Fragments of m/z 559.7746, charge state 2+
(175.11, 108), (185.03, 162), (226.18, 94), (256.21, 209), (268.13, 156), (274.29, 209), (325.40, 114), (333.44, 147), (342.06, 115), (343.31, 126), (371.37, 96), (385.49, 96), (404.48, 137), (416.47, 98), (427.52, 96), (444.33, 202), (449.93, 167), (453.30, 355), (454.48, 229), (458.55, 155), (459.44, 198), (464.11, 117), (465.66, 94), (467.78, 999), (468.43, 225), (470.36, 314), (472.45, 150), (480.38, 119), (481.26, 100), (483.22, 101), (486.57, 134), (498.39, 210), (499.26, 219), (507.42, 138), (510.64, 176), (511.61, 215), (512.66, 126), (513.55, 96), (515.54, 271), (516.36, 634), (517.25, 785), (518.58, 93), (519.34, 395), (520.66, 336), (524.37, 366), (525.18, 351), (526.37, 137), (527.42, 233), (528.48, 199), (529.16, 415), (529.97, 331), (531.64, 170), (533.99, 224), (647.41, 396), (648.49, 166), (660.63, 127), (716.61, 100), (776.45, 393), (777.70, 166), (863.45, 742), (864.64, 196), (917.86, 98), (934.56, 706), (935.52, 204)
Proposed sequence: ALASEQDASAR (confidence 0.99)
Monoisotopic mass: 1117.5364 Da; Error: -1.5 ppm; Explained intensity: 36%; Cleavages seen: 7 of 10; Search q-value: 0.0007; Neutral mass: 1117.535 Da; Residues whose order the peaks leave open: D7-A10
Fragment assignments:
175.11 y(1)+ +R
519.34 y(5)+
647.41 y(6)+ +Q
776.45 y(7)+ +E
863.45 y(8)+ +S
934.56 y(9)+ +A
467.78 y(9)++
524.37 y(10)++ +L
256.21 b(3)+ +ALA
343.31 b(4)+ +S
472.45 b(5)+ +E
444.33 a(5)+
648.49 y(6)+ isotope
864.64 y(8)+ isotope
935.52 y(9)+ isotope

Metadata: Species in the dataset: Triticum aestivum and [Pennisetum] glaucum subsp. monodii. Comparative physiological and proteomic study of drought stress responses in drought-tolerant and susceptible genotypes of pearl millet (843-22B, ICTP8203) and wheat (White Fife, TRI 5630). Roots, leaves and seeds were collected from well-watered control and drought-stressed plants with four biological replicates per condition to define stay-green and senescence proteome signatures. Sample details: extract: total protein, SDS-PAGE pre-fractionated, in-gel tryptic digest. Digested with trypsin. The fragmentation method was CID, and the measurements were made on LTQ Orbitrap Elite. Fragment masses are of low resolution, good to about 0.5 m/z.